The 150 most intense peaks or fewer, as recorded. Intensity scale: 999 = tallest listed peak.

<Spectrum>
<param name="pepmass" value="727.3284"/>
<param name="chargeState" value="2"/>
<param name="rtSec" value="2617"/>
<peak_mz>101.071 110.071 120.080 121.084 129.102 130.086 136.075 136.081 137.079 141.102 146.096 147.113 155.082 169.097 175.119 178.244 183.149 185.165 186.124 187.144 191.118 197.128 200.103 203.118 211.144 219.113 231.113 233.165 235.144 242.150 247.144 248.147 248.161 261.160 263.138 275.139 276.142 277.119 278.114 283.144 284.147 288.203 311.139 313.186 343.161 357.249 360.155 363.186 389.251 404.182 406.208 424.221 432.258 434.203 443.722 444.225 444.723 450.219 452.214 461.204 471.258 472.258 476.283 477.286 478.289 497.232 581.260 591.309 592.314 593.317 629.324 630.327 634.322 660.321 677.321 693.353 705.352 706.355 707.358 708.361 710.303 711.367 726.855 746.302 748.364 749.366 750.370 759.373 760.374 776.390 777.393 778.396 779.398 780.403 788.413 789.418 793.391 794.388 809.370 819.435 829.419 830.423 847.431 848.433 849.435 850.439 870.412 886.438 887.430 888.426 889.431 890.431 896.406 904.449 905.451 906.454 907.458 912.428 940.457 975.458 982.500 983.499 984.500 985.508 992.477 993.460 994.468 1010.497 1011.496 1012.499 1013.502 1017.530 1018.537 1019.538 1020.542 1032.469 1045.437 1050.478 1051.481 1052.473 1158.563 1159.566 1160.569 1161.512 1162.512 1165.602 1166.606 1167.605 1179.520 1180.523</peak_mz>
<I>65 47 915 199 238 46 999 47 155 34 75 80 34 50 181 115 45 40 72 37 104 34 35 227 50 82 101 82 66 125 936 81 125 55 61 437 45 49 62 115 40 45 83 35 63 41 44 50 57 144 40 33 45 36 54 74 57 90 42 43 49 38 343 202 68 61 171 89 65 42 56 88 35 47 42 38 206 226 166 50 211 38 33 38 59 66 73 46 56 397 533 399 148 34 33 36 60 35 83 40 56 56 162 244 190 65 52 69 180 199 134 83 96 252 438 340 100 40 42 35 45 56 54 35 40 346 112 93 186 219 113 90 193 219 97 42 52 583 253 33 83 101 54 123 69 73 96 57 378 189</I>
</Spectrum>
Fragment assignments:
immonium F: 120.080
immonium F isotope: 121.084
y1-H2O: 129.102
y1-NH3: 130.086
y1: 147.113
a2: 247.144
a2 isotope: 248.147
y2: 248.161
b2: 275.139
b2 isotope: 276.142
y3: 363.186
b3: 404.182
y4: 450.219
b4: 461.204
y9 2+: 497.232
y5: 581.260
y6: 710.303
y7: 809.370
y8: 896.406
y9: 993.460
y9 isotope: 994.468
y10-H2O: 1032.469
y10: 1050.478
y10 isotope: 1051.481
y11-H2O: 1161.512
y11-H2O isotope: 1162.512
y11: 1179.520
y11 isotope: 1180.523
Candidate: (+26.02)-TFEGPSVEMSDTK
Confidence: uncertain, 55%
Observed mass: 1452.642 Da

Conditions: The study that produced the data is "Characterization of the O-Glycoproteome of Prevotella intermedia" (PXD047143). The material is from Prevotella intermedia ATCC 25611 = DSM 20706. Conditions of this sample: strain: ATCC 25611. Protein digestion was performed with trypsin. The spectra were recorded on Orbitrap Fusion Lumos.